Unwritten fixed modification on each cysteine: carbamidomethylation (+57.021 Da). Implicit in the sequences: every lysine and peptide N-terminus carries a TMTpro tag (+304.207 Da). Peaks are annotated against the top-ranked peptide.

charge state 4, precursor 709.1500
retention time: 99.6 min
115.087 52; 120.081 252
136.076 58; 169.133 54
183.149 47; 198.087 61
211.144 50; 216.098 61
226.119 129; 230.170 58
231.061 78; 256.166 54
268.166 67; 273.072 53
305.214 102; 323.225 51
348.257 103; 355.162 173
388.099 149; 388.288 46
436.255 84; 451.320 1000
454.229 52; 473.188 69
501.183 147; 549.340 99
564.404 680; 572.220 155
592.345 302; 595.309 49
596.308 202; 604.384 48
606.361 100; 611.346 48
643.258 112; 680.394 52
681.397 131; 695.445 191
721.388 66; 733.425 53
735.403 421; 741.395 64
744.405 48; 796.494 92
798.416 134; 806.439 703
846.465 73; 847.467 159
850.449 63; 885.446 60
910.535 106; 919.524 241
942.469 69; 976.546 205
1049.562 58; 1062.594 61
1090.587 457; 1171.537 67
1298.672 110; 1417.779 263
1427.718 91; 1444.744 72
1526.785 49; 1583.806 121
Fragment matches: [(451.320, "y_1+ +K"), (564.404, "y_2+ +I"), (695.445, "y_3+ +M"), (796.494, "y_4+ +T"), (910.535, "y_5+ +N"), (436.255, "b_1+ +M"), (549.340, "b_2+ +L"), (606.361, "b_3+ +G"), (735.403, "b_4+ +E"), (806.439, "b_5+ +A"), (919.524, "b_6+ +L"), (976.546, "b_7+ +G"), (1090.587, "b_8+ +N"), (1444.744, "b_11+ +PQE"), (1298.672, "b_10-NH3+"), (1427.718, "b_11-NH3+"), (1526.785, "b_12-NH3+"), (1583.806, "b_13-NH3+"), (1062.594, "a_8+"), (183.149, "int(PL-CO)"), (198.087, "int(NT-H2O)"), (211.144, "int(PL)"), (216.098, "int(NT)"), (226.119, "int(PQ)"), (268.166, "int(GPL)"), (355.162, "int(PQE)"), (454.229, "int(PQEV)"), (305.214, "cleaved tag")]
Suggested sequence: MLGEALGNPQEVGPLLNTMIK
Confidence: 0.99
Modifications: only the fixed ones | Monoisotopic mass: 2832.5739 Da | Matched intensity: 62% | Protein: Hypoxia inducible factor 1 subunit alpha inhibitor (Hif1an, B0BNG5) | Location: 355-375 | Species: Rattus norvegicus | Measured neutral mass: 2832.571 Da

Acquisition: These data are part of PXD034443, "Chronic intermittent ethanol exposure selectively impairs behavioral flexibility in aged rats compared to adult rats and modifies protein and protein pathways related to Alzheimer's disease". The origin of the sample is Rattus norvegicus. Sample conditions: material: hippocampus; time: aged (70 weeks old at start); tmt mix: ethanol gavage and water gavage rats; fraction: 12. The sample was digested using trypsin. The instrument in this experiment was Q Exactive HF.